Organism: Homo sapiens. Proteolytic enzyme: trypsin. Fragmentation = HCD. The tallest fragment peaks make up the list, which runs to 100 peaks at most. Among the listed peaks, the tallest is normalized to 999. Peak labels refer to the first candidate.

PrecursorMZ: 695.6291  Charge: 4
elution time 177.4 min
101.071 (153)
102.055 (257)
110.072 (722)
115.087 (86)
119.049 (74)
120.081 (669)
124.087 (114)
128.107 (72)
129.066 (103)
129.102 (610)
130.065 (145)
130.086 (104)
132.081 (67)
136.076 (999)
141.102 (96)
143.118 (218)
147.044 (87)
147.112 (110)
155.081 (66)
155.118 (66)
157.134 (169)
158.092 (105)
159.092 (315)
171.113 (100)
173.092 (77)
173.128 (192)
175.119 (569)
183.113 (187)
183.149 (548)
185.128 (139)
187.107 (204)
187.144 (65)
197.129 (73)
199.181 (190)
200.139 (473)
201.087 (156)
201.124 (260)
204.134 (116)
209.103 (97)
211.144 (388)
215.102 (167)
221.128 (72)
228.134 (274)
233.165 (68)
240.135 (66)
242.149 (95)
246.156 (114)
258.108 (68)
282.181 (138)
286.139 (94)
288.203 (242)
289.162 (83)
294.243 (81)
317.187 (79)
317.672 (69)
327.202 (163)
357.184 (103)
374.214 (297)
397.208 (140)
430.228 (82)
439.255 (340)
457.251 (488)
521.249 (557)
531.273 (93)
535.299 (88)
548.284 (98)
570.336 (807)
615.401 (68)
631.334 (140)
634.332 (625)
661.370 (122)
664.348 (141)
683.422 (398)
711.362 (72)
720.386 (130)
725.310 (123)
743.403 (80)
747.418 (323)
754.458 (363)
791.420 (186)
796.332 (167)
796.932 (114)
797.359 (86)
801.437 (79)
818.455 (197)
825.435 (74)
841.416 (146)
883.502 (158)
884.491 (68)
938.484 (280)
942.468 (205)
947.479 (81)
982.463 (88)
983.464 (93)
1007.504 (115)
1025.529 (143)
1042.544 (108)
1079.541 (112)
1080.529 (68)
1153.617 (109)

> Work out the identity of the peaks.
m/z 570.336: y5-64
m/z 110.072: immonium H
m/z 120.081: immonium F
m/z 634.332: y5
m/z 175.119: y1
m/z 521.249: y4
m/z 457.251: y4-64
m/z 200.139: a2
m/z 683.422: y6-64
m/z 754.458: y7-64
m/z 439.255: int. PILD
m/z 747.418: y6
m/z 374.214: y3
m/z 938.484: b9
m/z 228.134: b2
m/z 102.055: immonium E
m/z 818.455: y7
m/z 791.420: b8
m/z 327.202: b3
m/z 883.502: y8-64
m/z 101.071: immonium Q
m/z 1025.529: b10
m/z 720.386: b7
m/z 1007.504: b10-18
m/z 246.156: y2
m/z 1153.617: b11
m/z 158.092: y1-17
m/z 357.184: y3-17
m/z 242.149: int. LGA
m/z 286.139: int. DLG
m/z 535.299: b5
m/z 801.437: y7-17
m/z 317.672: y5^2
m/z 258.108: int. GAE

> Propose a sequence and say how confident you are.
NLVAHGQAFSKPILDLGAEALIM[Oxidation]QAR 99%